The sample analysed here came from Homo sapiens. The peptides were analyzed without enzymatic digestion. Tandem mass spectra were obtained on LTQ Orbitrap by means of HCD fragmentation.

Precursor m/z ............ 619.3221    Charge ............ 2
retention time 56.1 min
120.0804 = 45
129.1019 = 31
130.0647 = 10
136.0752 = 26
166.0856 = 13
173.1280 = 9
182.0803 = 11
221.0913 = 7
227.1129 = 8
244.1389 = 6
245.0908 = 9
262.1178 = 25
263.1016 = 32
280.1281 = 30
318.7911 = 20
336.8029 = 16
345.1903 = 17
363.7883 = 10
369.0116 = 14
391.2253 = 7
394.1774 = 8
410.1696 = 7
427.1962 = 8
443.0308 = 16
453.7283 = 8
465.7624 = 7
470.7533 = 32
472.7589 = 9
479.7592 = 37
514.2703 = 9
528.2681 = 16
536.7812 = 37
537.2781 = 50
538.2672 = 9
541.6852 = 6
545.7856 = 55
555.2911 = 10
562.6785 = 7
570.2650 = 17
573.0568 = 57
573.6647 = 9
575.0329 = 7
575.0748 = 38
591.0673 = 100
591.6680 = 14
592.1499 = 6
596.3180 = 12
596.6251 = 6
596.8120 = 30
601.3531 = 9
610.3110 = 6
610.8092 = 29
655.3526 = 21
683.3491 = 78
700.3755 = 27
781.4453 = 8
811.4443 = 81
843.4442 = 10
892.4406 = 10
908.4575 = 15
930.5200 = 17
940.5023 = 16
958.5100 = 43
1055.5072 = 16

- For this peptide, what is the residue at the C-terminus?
  Phenylalanine [F].

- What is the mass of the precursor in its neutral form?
  Applying (m/z − 1.00728) × 2 yields 1236.630 Da.

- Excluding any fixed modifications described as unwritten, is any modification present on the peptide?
  Negative.

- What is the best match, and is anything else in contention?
  SRYYLKFNF (confident, 99%)

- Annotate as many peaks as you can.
  - y1, 166.0856
- y2, 280.1281
- y3, 427.1962
- y4, 555.2911
- b2, 244.1389
- b4, 570.2650
- b5, 683.3491
- b6, 811.4443
- b7, 958.5100
- b7^2+, 479.7592
- b8^2+, 536.7812
- y2-H2O, 262.1178
- y2-NH3, 263.1016
- y3-NH3, 410.1696
- y4-H2O, 537.2781
- y4-NH3, 538.2672
- b2-NH3, 227.1129
- b7-H2O, 940.5023
- b7-H2O^2+, 470.7533
- b8-NH3^2+, 528.2681
- a5, 655.3526
- a7, 930.5200
- parent-H2O^2+, 610.3110
- parent-NH3^2+, 610.8092
- int(RYYL), 596.3180
- F immonium, 120.0804
- Y immonium, 136.0752

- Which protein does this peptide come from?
  BTB/POZ domain-containing protein KCTD12 (KCTD12, Q96CX2), residues 268 to 276.

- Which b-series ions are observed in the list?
  b2, b4, b5, b6, b7 and b8.